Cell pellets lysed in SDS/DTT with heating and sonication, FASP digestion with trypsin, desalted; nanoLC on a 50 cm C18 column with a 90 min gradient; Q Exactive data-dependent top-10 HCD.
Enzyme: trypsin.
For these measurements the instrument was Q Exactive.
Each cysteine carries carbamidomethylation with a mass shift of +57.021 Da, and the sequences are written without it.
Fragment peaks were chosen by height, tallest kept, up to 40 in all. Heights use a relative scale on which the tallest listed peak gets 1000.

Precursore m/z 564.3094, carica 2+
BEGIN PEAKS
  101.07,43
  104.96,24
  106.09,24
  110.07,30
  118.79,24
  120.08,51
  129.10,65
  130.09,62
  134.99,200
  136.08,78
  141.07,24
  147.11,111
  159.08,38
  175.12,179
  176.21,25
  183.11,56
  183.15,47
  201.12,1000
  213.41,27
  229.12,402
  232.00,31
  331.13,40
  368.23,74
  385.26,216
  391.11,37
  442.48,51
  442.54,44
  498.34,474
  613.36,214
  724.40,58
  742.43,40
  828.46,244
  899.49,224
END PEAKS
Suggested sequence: DLASQDLPIR
Match confidence: 99%
Modifications: none; Chemical formula: C48H82N14O17; Precursor error: +5.3 ppm; Share of listed intensity explained: 75%; Bond coverage: 6 of 9
Matched peaks: {"201.12": "a2", "498.34": "y4", "229.12": "b2", "828.46": "y7", "899.49": "y8", "385.26": "y3", "613.36": "y5", "175.12": "y1", "368.23": "y3-17", "724.40": "y6-17", "101.07": "Q immonium", "159.08": "internal AS", "141.07": "internal AS-18"}